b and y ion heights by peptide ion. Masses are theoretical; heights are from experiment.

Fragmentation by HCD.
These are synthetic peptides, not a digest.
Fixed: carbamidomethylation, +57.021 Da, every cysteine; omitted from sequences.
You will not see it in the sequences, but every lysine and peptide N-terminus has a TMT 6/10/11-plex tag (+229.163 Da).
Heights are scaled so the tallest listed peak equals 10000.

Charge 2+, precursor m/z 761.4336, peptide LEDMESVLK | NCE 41
- 343.254 | 3201 = b1
- 376.276 | 5098 = y1
- 472.297 | 2700 = b2
- 489.360 | 3401 = y2
- 587.324 | 10000 = b3
- 588.428 | 900 = y3
- 675.460 | 1700 = y4
- 718.364 | 2000 = b4
- 804.503 | 600 = y5
- 847.407 | 3899 = b5
- 934.439 | 3799 = b6
- 935.543 | 700 = y6
- 1033.507 | 1000 = b7
- 1050.570 | 400 = y7
- 1146.591 | 500 = b8
- 1179.613 | 300 = y8

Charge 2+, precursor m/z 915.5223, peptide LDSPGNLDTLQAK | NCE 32
- 343.254 | 2340 = b1
- 376.276 | 9785 = y1
- 447.313 | 3191 = y2
- 458.281 | 10000 = b2
- 545.313 | 4255 = b3
- 575.371 | 2340 = y3
- 643.369 | 425 = y10^2+
- 688.456 | 1064 = y4
- 789.503 | 4255 = y5
- 813.430 | 1277 = b6
- 904.530 | 1489 = y6
- 926.514 | 851 = b7
- 1017.614 | 638 = y7
- 1041.541 | 3191 = b8
- 1131.657 | 1064 = y8
- 1142.589 | 851 = b9
- 1188.679 | 638 = y9
- 1255.673 | 851 = b10
- 1285.731 | 2766 = y10
- 1372.763 | 2766 = y11
- 1383.732 | 1064 = b11
- 1454.769 | 638 = b12
- 1487.790 | 1064 = y12

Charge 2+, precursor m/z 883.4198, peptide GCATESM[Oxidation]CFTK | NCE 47
- 287.192 | 6201 = b1
- 376.276 | 8901 = y1
- 447.222 | 10000 = b2
- 477.323 | 3701 = y2
- 518.259 | 5898 = b3
- 619.307 | 5200 = b4
- 624.392 | 3000 = y3
- 748.350 | 4500 = b5
- 784.422 | 900 = y4
- 835.382 | 2900 = b6

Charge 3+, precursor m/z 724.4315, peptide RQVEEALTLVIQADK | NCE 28
- 246.155 | 200 = y2^2+
- 345.703 | 500 = y4^2+
- 371.724 | 100 = b4^2+
- 376.276 | 1801 = y1
- 402.245 | 700 = y5^2+
- 436.245 | 300 = b5^2+
- 451.779 | 200 = y6^2+
- 471.764 | 400 = b6^2+
- 491.303 | 2400 = y2
- 528.306 | 1100 = b7^2+
- 562.340 | 4500 = y3
- 578.830 | 3799 = b8^2+
- 635.372 | 6699 = b9^2+
- 684.906 | 10000 = b10^2+
- 690.398 | 4500 = y4
- 741.448 | 3501 = b11^2+
- 742.441 | 700 = b4
- 803.482 | 3101 = y5
- 805.477 | 2400 = b12^2+
- 840.996 | 800 = b13^2+
- 898.509 | 300 = b14^2+
- 902.551 | 800 = y6
- 1015.635 | 200 = y7
- 1055.605 | 200 = b7
- 1116.683 | 100 = y8
- 1156.652 | 200 = b8
- 1269.736 | 300 = b9
- 1368.805 | 400 = b10
- 1481.889 | 100 = b11

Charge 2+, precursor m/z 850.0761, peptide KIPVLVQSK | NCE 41
- 376.276 | 6099 = y1
- 448.820 | 500 = b4^2+
- 463.308 | 1899 = y2
- 505.362 | 500 = b5^2+
- 587.428 | 10000 = b1
- 591.366 | 2800 = y3
- 690.435 | 1600 = y4
- 700.512 | 5200 = b2
- 803.519 | 900 = y5
- 896.633 | 1700 = b4
- 999.640 | 5898 = y7
- 1009.717 | 1400 = b5
- 1108.786 | 800 = b6
- 1112.724 | 700 = y8
- 1236.844 | 600 = b7

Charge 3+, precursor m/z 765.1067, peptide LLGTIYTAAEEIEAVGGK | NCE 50
- 343.254 | 3000 = b1
- 376.276 | 1500 = y1
- 433.297 | 1899 = y2
- 456.338 | 2300 = b2
- 490.319 | 5200 = y3
- 513.360 | 2600 = b3
- 589.387 | 1400 = y4
- 614.407 | 10000 = b4
- 660.424 | 600 = y5
- 727.492 | 7700 = b5
- 789.467 | 500 = y6
- 890.555 | 2300 = b6
- 991.603 | 900 = b7
- 1062.640 | 400 = b8
- 1133.677 | 200 = b9

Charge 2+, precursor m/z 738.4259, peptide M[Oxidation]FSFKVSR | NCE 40
- 175.119 | 9092 = y1
- 262.151 | 2122 = y2
- 359.742 | 404 = y4^2+
- 361.219 | 1414 = y3
- 377.206 | 1515 = b1
- 433.276 | 2020 = y5^2+
- 476.793 | 909 = y6^2+
- 524.274 | 202 = b2
- 550.327 | 2020 = y7^2+
- 558.320 | 303 = b5^2+
- 607.854 | 202 = b6^2+
- 611.306 | 202 = b3
- 718.477 | 1515 = y4
- 865.546 | 3333 = y5
- 952.578 | 4041 = y6
- 1099.646 | 10000 = y7
- 1214.701 | 606 = b6

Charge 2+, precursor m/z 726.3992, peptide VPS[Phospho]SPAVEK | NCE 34
- 329.239 | 10000 = b1
- 376.276 | 1700 = y1
- 386.742 | 400 = y5^2+
- 426.291 | 100 = b2
- 505.318 | 1500 = y2
- 604.387 | 700 = y3
- 675.424 | 400 = y4
- 772.477 | 1600 = y5
- 859.509 | 900 = y6
- 1123.560 | 200 = y8

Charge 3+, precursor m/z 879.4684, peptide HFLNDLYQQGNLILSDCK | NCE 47
- 257.652 | 800 = b2^2+
- 314.194 | 700 = b3^2+
- 367.229 | 7402 = b1
- 371.216 | 1600 = b4^2+
- 376.276 | 2000 = y1
- 428.729 | 10000 = b5^2+
- 485.271 | 600 = b6^2+
- 514.298 | 5098 = b2
- 536.306 | 3899 = y2
- 566.803 | 100 = b7^2+
- 627.382 | 1899 = b3
- 651.333 | 900 = y3
- 738.365 | 1801 = y4
- 741.424 | 1100 = b4
- 851.449 | 1400 = y5
- 856.451 | 7202 = b5
- 964.534 | 300 = y6
- 969.536 | 1801 = b6
- 1132.599 | 500 = b7

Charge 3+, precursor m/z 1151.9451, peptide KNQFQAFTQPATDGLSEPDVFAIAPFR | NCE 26
- 419.240 | 1282 = y3
- 490.277 | 1794 = y4
- 552.832 | 769 = b5^2+
- 588.351 | 1025 = b6^2+
- 603.361 | 513 = y5
- 661.885 | 2051 = b7^2+
- 674.398 | 513 = y6
- 712.409 | 2563 = b8^2+
- 776.438 | 10000 = b9^2+
- 821.467 | 513 = y7
- 860.483 | 1538 = b11^2+
- 911.007 | 1025 = b12^2+
- 920.535 | 513 = y8
- 951.983 | 2307 = y18^2+
- 968.520 | 2051 = b13^2+
- 997.031 | 769 = b14^2+
- 1053.573 | 1538 = b15^2+
- 1097.089 | 769 = b16^2+
- 1132.615 | 2307 = y10
- 1161.610 | 1538 = b17^2+
- 1175.694 | 256 = b6
- 1261.658 | 513 = y11
- 1322.762 | 256 = b7
- 1348.690 | 1025 = y12
- 1423.810 | 256 = b8
- 1518.795 | 769 = y14
- 1551.868 | 769 = b9

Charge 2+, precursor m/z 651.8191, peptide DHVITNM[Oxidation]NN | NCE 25
- 247.104 | 1600 = y2
- 394.139 | 2000 = y3
- 455.253 | 2900 = b6^2+
- 508.182 | 1600 = y4
- 528.771 | 3501 = b7^2+
- 581.324 | 3301 = b3
- 585.792 | 7100 = b8^2+
- 609.230 | 2900 = y5
- 694.409 | 10000 = b4
- 795.456 | 2100 = b5
- 909.499 | 2900 = b6

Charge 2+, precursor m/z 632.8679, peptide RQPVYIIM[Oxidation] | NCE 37
- 166.053 | 3601 = y1
- 279.137 | 1700 = y2
- 355.729 | 2500 = b4^2+
- 386.271 | 1000 = b1
- 437.261 | 10000 = b5^2+
- 493.803 | 6201 = b6^2+
- 514.330 | 600 = b2
- 550.345 | 1700 = b7^2+
- 710.451 | 1801 = b4
- 873.514 | 6299 = b5
- 986.598 | 3301 = b6
- 1099.682 | 300 = b7